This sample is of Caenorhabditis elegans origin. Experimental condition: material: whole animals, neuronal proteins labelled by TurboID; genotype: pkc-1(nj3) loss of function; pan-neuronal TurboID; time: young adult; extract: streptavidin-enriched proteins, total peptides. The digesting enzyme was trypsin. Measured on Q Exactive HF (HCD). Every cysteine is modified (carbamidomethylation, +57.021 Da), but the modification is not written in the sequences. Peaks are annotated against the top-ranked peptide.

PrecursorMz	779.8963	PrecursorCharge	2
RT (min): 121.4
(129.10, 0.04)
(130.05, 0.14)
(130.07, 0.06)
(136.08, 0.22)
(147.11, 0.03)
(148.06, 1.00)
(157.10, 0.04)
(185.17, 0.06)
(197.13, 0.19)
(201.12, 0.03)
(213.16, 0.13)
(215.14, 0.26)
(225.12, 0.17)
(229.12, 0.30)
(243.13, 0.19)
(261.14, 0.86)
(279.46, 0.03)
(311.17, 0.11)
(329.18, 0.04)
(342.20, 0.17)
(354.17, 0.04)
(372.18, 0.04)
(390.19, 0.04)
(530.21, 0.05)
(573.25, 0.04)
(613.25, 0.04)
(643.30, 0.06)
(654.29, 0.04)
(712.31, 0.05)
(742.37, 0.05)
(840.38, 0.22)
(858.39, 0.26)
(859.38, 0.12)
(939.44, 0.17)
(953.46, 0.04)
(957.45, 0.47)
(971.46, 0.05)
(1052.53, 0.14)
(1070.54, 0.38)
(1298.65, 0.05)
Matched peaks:
ion	m/z
a2+	129.10
y1-H2O+	130.05
y1+	148.06
b2+	157.10
VL-CO internal	185.17
TV internal	201.12
VL internal	213.16
EV internal	229.12
y2-H2O+	243.13
y2+	261.14
b4-H2O+	311.17
b4+	329.18
EVL internal	342.20
y3-H2O+	372.18
y3+	390.19
b9-H2O+	840.38
b9+	858.39
b10-H2O+	939.44
b10+	957.45
b11-H2O+	1052.53
b11+	1070.54
b13+	1298.65
Putative peptide: VGATVDEGEVLVELE (confidence 0.99)
Mods: none | Precursor mass error: +0.4 ppm | Backbone bonds with an ion: 8 of 14 | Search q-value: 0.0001 | Protein's organism: Caenorhabditis elegans | Measured neutral mass: 1557.778 Da | Order not fixed by the main ion series: V1-G2, A3-T4, V5-E9